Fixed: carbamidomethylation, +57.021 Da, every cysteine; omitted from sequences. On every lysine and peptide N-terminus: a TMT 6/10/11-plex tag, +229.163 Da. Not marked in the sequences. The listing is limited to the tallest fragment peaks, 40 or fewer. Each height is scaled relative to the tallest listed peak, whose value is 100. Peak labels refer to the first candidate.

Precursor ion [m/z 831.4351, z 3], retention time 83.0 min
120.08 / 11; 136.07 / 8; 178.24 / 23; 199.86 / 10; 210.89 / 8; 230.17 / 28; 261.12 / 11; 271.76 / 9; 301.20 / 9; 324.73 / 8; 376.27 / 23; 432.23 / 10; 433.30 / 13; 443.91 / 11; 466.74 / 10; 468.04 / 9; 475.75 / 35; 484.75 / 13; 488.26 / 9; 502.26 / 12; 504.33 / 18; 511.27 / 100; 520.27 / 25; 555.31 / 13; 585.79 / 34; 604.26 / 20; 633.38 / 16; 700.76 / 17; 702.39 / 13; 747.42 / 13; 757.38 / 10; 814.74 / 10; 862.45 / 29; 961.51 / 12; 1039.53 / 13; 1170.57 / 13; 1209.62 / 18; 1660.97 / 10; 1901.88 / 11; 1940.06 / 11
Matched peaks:
imm. F: 120.08
tag ion: 230.17
y1: 376.27
b6-H2O^2: 432.23
y2: 433.30
b7-H2O^2: 475.75
b7^2: 484.75
y3: 504.33
b8-H2O^2: 511.27
b8^2: 520.27
b3: 555.31
b9^2: 585.79
y4: 633.38
y5: 747.42
b12-H2O^2: 757.38
y6: 862.45
y7: 961.51
b8: 1039.53
b9: 1170.57
y9: 1209.62
Proposed peptide: THSPQTSAMLFTVDNEAGK [firm, 99%]
Modified residues: only the fixed ones
Molecular formula: C102[13C]8H176N26[15N]2O35S
Theoretical neutral mass: 2491.2783 Da
Precursor error: +2.1 ppm
Bond coverage: 12 of 18
Organism: Felis catus
Observed mass: 2491.283 Da
Order taken from the database: T1-S3, P4-S7, F11-T12

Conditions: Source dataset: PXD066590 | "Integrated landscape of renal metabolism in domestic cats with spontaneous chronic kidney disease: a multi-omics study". The sample derives from Felis catus. Proteolysis: trypsin. Acquisition instrument: Orbitrap Fusion Lumos.